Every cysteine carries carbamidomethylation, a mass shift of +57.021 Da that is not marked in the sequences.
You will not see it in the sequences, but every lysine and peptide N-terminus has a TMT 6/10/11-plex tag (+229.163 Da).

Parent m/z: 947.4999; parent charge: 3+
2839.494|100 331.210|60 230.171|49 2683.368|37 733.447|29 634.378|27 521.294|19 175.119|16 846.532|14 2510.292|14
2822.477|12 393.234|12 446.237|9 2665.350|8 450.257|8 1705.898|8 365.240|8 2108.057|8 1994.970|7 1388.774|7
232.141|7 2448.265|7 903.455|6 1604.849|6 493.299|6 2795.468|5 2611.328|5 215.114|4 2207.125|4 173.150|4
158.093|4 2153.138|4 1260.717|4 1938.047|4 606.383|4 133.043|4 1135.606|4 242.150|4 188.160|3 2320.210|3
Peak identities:
- 175.119: y1
- 232.141: y2
- 331.210: y3
- 446.237: y4
- 903.455: y8
- 1260.717: y9
- 1388.774: y10
- 1604.849: y12
- 1705.898: y13
- 1994.970: y15
- 2108.057: y16
- 2207.125: y17
- 2320.210: y18
- 2448.265: y20
- 393.234: b1
- 450.257: b2
- 521.294: b3
- 634.378: b4
- 733.447: b5
- 846.532: b6
- 1135.606: b8
- 1938.047: b13
- 2153.138: b15
- 2510.292: b18
- 158.093: y1-NH3
- 215.114: y2-NH3
- 365.240: a1
- 493.299: a3
- 606.383: a4
- 242.150: internal GAL
- 133.043: C(cam) immonium
- 230.171: tag ion
Interpretation: YGALVICETSEQKTNLEDVGR, probability 0.99
Mods: only the fixed ones
Chemical formula: C116[13C]8H204N30[15N]2O41S
Calculated mass: 2839.4792 Da
Precursor error: -0.5 ppm
Bonds covered: 16 of 20
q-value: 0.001
Source protein: Elongation factor Ts, mitochondrial (TSFM, P43897)
Precursor neutral mass: 2839.478 Da
Order not shown by the fragments: C7-E8, S10-E11, T14-N15, L16-E17

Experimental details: The sample is from Homo sapiens. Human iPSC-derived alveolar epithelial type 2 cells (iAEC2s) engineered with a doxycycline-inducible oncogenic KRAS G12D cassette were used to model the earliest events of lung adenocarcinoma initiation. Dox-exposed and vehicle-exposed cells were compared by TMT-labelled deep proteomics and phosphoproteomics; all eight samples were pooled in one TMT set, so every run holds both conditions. Digestion protease: trypsin. Note that the instrument was Q Exactive HF-X. Charge deconvolution was applied to those fragments whose charge was readable.